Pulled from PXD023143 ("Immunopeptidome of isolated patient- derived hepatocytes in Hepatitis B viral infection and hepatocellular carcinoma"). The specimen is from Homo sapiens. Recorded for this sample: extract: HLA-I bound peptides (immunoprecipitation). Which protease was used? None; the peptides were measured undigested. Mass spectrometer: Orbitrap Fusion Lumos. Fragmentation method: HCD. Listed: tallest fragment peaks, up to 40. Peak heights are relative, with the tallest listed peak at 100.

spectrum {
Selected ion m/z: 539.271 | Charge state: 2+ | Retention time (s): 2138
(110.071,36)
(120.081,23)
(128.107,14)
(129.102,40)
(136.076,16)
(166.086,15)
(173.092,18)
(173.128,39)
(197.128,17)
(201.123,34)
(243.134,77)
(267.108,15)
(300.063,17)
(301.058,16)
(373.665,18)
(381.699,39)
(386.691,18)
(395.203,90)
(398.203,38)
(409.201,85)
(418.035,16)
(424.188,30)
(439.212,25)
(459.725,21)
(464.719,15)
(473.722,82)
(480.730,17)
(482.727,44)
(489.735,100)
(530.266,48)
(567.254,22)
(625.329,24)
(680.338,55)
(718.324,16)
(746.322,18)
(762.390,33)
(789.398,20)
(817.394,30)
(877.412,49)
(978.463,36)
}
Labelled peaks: 110.071: imm. H; 173.128: a2; 201.123: b2; 243.134: y2-H2O; 267.108: HE internal; 381.699: y6^2+; 398.203: y3; 409.201: b7^2+; 439.212: y7^2+; 464.719: b8-H2O^2+; 473.722: b8^2+; 480.730: y8-H2O^2+; 489.735: y8^2+; 530.266: prec-H2O^2+; 567.254: b5; 625.329: y5; 680.338: b6; 762.390: y6; 789.398: a7; 817.394: b7; 877.412: y7; 978.463: y8
Assignment: VTDHNLHEL (0.99)
Theoretical neutral mass: 1076.5251 Da
Bonds covered: 8 of 8
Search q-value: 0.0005